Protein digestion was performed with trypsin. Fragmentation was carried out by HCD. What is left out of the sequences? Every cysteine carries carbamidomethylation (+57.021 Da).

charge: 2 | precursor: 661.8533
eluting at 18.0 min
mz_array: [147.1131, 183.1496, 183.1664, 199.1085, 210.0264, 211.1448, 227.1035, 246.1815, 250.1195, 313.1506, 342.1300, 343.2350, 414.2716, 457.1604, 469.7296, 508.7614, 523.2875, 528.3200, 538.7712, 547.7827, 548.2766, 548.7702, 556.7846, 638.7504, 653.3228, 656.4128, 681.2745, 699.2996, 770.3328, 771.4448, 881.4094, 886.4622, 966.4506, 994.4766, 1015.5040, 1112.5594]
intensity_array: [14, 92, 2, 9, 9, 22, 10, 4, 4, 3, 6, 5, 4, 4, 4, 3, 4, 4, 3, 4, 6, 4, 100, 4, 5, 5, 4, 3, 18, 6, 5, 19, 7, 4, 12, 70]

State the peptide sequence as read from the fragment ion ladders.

The neutral mass calculated from the precursor m/z 661.8533 and charge 2+ is 1321.692 Da.

y series, C-terminal end first, starting from the mass of water plus a proton (19.018):
y1 147.1131: +128.0953 = K
y2 246.1815: +99.0684 = V
y3 343.2350: +97.0535 = P
y4 414.2716: +71.0366 = A
y5 528.3200: +114.0484 = N
y6 656.4128: +128.0928 = K
y7 771.4448: +115.0320 = D
y8 886.4622: +115.0174 = D
y9 1015.5040: +129.0418 = E
y10 1112.5594: +97.0554 = P
Subtract the last y ion from the whole peptide (MH+): 210.14 = a gap that may be L/I + P (this step gives no order)

From these steps alone: [210.14]PEDDKNAPVK.

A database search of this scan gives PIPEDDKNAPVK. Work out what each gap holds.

Gap 210.14 -> PI (210.137)
Its calculated mass is 1321.688 Da, and the precursor gives 1321.692.

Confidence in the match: 99%
Assignments: 147.1131 [y1], 183.1496 [a2], 199.1085 [internal-PE-CO], 211.1448 [b2], 227.1035 [internal-PE], 246.1815 [y2], 342.1300 [internal-PED], 343.2350 [y3], 414.2716 [y4], 457.1604 [internal-PEDD], 528.3200 [y5], 547.7827 [y10-H2O++], 548.2766 [y10-NH3++], 556.7846 [y10++], 656.4128 [y6], 699.2996 [internal-PEDDKN], 771.4448 [y7], 886.4622 [y8], 1015.5040 [y9], 1112.5594 [y10]